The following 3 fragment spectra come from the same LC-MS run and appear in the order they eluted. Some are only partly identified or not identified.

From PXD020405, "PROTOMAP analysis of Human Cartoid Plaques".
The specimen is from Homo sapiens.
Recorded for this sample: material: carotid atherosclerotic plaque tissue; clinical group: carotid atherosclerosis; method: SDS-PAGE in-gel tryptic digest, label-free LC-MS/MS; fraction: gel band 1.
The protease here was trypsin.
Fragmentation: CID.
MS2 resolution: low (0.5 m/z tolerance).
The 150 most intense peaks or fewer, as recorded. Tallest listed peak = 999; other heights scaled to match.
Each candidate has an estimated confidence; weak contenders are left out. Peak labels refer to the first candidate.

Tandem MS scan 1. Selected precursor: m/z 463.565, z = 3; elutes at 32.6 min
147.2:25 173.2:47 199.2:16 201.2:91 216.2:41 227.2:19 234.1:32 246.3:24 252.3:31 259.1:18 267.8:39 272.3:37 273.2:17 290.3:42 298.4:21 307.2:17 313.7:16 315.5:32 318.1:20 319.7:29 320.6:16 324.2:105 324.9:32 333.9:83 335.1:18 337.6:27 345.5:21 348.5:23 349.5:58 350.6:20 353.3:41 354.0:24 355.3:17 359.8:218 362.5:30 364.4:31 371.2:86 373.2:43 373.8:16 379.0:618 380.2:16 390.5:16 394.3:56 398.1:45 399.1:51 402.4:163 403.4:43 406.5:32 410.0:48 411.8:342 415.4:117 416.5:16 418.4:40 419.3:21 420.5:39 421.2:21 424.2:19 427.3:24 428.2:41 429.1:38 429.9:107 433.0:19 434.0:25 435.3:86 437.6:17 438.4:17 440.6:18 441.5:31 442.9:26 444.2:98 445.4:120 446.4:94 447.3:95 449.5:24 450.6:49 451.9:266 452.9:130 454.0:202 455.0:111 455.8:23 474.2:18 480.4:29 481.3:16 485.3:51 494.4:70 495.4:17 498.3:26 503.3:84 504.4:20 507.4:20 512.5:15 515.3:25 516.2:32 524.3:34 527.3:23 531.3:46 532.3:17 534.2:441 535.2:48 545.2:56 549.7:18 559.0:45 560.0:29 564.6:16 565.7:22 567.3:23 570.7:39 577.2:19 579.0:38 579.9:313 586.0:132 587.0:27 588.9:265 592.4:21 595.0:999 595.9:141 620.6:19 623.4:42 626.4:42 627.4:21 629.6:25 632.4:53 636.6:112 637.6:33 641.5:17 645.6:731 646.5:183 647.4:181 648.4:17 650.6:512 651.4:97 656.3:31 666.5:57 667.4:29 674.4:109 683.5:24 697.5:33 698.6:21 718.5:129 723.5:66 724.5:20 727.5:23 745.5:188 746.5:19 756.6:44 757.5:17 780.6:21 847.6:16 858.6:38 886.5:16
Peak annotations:
- y4, 402.4
- y5 +T, 503.3
- y11²⁺, 595.0
- y12²⁺ +T, 645.6
- b2 +VT, 201.2
- b8²⁺, 444.2
- y6²⁺ or b6²⁺, 333.9
- y4 iso1, 403.4
- y5 iso1, 504.4
Assignment: VTAHAE[+57.0215]GYTPSAK
Confidence: toss-up
Not ruled out: VTAH[+57.0215]AEGYTPSAK (long shot)
Localization is not certain.

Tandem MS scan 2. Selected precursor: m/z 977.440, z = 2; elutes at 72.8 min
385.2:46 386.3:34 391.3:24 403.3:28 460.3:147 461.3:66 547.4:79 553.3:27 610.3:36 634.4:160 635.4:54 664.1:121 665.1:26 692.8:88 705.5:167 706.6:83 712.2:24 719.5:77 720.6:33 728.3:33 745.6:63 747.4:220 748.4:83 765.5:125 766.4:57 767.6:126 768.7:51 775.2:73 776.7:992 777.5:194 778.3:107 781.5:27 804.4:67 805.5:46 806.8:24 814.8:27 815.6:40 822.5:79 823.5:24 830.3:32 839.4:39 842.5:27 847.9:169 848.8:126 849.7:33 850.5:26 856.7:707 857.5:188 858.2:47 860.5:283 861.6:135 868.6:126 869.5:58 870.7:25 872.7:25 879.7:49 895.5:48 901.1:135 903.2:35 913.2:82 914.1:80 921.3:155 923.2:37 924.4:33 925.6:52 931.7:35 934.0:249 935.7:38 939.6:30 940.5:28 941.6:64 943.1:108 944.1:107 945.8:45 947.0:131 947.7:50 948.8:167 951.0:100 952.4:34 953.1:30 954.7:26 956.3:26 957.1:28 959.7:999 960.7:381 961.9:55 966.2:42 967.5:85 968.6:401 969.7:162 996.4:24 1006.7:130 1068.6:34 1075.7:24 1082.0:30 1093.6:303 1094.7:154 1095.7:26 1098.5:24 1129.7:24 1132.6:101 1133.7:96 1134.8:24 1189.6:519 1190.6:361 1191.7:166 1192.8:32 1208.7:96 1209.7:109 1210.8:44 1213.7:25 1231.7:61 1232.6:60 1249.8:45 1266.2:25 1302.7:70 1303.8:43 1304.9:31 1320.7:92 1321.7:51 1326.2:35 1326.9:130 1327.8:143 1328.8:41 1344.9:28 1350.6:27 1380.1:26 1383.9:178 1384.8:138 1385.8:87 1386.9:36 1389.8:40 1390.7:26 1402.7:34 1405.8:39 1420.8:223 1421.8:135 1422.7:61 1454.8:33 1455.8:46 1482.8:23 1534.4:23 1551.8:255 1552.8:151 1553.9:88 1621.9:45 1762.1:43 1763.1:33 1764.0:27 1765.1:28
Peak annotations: -
Assignment: unassigned

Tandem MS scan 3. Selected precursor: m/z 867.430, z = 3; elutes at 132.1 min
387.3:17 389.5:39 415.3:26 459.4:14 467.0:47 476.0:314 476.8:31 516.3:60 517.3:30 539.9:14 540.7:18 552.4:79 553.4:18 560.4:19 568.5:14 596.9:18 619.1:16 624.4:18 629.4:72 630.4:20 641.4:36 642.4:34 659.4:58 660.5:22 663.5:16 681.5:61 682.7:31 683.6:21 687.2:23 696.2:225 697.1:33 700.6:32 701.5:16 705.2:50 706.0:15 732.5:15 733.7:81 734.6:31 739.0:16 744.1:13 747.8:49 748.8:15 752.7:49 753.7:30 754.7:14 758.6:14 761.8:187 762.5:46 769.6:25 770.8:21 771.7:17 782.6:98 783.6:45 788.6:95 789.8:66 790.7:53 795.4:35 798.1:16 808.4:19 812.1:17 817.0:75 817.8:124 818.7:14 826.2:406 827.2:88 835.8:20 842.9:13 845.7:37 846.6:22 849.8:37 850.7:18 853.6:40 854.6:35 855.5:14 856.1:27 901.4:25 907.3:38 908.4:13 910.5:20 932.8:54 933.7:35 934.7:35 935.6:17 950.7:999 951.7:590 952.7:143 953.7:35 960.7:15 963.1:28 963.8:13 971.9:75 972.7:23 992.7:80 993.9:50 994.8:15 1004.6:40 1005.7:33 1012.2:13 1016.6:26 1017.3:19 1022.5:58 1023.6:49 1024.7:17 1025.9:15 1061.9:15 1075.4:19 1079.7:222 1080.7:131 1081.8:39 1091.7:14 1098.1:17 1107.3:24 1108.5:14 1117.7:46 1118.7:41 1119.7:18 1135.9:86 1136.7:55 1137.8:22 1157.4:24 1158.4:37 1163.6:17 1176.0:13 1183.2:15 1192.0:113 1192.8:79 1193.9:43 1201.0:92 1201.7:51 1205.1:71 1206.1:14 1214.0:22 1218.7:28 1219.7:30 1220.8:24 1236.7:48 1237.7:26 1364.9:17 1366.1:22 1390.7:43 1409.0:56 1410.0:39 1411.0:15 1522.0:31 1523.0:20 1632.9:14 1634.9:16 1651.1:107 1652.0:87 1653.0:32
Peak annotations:
- y3 +TLR, 389.5
- y4 +Y, 552.4
- y5 +E, 681.5
- y6 +T, 782.6
- y7 +A, 853.6
- y8 +P, 950.7
- y8²⁺, 476.0
- y9 +E, 1079.7
- y12²⁺ +TD[+57.0215]L, 733.7
- y15²⁺ +YAL, 907.3
- y21²⁺, 1201.0
- b8, 788.6
- b11 +YAL, 1135.9
- b13 +TD[+57.0215], 1409.0
- b14 +L, 1522.0
- b14²⁺, 761.8
- b15 +E, 1651.1
- y21-H2O²⁺, 1192.0
- b11-H2O, 1117.7
- b13-H2O²⁺, 696.2
- y4 iso1, 553.4
- y6 iso1, 783.6
- y9 iso1, 1080.7
- b11-H2O iso1, 1118.7
- b11 iso1, 1136.7
- b13 iso1, 1410.0
- b14 iso1, 1523.0
- b15 iso1, 1652.0
Assignment: TVSGNTVEYALTD[+57.0215]LEPATEYTLR
Confidence: very likely